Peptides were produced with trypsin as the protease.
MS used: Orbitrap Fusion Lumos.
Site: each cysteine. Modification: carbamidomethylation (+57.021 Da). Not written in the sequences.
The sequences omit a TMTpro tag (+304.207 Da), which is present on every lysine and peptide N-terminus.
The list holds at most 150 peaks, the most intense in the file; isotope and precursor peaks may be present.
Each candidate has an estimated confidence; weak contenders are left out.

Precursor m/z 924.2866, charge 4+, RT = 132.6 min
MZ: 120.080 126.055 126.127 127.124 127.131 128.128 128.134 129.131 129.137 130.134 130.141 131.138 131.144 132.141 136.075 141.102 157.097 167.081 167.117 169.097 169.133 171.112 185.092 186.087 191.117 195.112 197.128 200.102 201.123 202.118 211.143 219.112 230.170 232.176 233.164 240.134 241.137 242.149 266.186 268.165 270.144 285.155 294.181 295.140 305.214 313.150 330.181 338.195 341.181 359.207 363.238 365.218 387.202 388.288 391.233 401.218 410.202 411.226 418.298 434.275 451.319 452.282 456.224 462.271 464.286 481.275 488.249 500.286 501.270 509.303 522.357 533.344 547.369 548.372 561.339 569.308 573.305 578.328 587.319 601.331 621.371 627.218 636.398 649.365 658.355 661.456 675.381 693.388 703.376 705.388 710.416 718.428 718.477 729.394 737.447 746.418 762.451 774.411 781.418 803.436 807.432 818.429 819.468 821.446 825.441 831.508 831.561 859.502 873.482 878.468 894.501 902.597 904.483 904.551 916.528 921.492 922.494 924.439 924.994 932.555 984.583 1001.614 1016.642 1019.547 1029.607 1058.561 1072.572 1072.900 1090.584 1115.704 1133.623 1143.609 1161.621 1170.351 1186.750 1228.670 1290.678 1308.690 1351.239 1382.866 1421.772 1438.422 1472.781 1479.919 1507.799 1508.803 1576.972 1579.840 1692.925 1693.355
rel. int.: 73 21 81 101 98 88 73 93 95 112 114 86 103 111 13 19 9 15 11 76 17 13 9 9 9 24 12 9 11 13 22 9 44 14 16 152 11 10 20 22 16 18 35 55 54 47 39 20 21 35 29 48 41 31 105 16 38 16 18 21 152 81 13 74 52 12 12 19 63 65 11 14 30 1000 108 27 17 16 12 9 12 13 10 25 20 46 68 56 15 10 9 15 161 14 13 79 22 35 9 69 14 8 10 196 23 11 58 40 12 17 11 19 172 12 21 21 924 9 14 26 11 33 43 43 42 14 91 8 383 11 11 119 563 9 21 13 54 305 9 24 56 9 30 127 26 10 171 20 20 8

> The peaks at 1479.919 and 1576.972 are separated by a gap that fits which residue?
The difference is 97.053, which corresponds to proline (P), residue mass 97.053.

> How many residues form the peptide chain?
Its length is 31 residues.

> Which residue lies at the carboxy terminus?
K, that is, lysine.

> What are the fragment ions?
451.319 y1 +K
548.372 y2 +P
661.456 y3 +L
718.477 y4 +G
831.561 y5 +L
902.597 y6 +A
1016.642 y7 +N
1115.704 y8 +V
1186.750 y9 +A
1382.866 y11 +PV
1479.919 y12 +P
1576.972 y13 +P
452.282 b1 +F
509.303 b2 +G
693.388 b4 +PS
821.446 b5 +Q
922.494 b6 +T
1019.547 b7 +P
1090.584 b8 +A
1161.621 b9 +A
1308.690 b10 +F
1421.772 b11 +L
1579.840 b13 +SA
1692.925 b14 +L
675.381 b4-H2O
803.436 b5-H2O
904.483 b6-H2O
1072.572 b8-H2O
1143.609 b9-H2O
1290.678 b10-H2O
894.501 a6
1133.623 a9
141.102 internal PA-CO
157.097 internal PS-CO
167.081 internal PS-H2O
167.117 internal PP-CO
169.097 internal PA
169.133 internal PV-CO
171.112 internal VA
185.092 internal PS
186.087 internal NA
191.117 internal AF-CO
195.112 internal PP
197.128 internal PV
201.123 internal LS
211.143 internal LP
219.112 internal AF
240.134 internal PAA
242.149 internal ALG
268.165 internal PVA
270.144 internal TPA
285.155 internal AVN
294.181 internal PPV
295.140 internal PSQ-H2O
313.150 internal PSQ
341.181 internal TPAA
365.218 internal PPVA
387.202 internal PAAF
391.233 internal PPPV
410.202 internal PSQP
462.271 internal PPPVA
464.286 internal PPVAV
481.275 internal PVAVN
500.286 internal PAAFL
561.339 internal PPPVAV
578.328 internal PPVAVN
587.319 internal PAAFLS
120.080 imm(F)
305.214 whole tag
126.127 reporter
127.124 reporter
127.131 reporter
128.128 reporter
128.134 reporter
129.131 reporter
129.137 reporter
130.134 reporter
130.141 reporter
131.138 reporter
131.144 reporter
132.141 reporter
241.137 internal PAA M+1

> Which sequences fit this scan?
FGPSQTPAAFLSALLPSQPPPVAVNALGLPK
P(correct): 99%

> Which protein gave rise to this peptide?
Palladin (Palld, Q9ET54), residues 852 to 882.

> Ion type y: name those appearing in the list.
y1, y2, y3, y4, y5, y6, y7, y8, y9, y11, y12 and y13.

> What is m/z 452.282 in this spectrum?
The ion b1 accounts for m/z 452.282: the first residue (F), charge 1+.